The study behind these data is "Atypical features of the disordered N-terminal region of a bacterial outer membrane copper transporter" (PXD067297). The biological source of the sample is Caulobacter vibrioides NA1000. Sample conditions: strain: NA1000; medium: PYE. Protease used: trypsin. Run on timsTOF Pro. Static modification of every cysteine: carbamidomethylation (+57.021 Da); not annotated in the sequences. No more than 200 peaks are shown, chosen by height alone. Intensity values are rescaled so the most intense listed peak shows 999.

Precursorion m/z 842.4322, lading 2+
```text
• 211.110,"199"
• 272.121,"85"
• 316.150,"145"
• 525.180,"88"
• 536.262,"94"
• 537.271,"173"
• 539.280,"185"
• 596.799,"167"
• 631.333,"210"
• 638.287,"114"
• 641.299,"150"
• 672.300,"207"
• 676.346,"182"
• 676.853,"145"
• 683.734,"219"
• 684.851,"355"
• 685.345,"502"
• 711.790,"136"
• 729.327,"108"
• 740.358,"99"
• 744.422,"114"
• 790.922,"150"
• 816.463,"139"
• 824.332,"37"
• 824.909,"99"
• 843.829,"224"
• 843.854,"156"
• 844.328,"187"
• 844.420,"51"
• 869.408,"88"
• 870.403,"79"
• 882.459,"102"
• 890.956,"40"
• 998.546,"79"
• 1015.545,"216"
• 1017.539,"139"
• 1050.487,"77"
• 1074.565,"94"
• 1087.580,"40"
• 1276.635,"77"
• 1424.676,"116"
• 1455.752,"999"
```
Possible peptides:
1. DISPQQAEALNEQLK	99%
Calculated mass: 1682.8475 Da
Precursor error: +1.4 ppm
Intensity explained: 42%
Cleavages seen: 8 of 14
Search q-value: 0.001
Source protein: Small ribosomal subunit protein bS6 (rpsF, B8GVN6)
Protein positions: 13-27
Taxon: Caulobacter vibrioides
Interpreted peaks: 631.333 y5; 744.422 y6; 1015.545 y9; 684.851 y12²⁺; 1455.752 y13; 316.150 b3; 740.358 b7; 869.408 b8; 1424.676 b13; 676.346 y12-NH3²⁺; 211.110 b2-H2O; 676.853 y12-NH3²⁺+i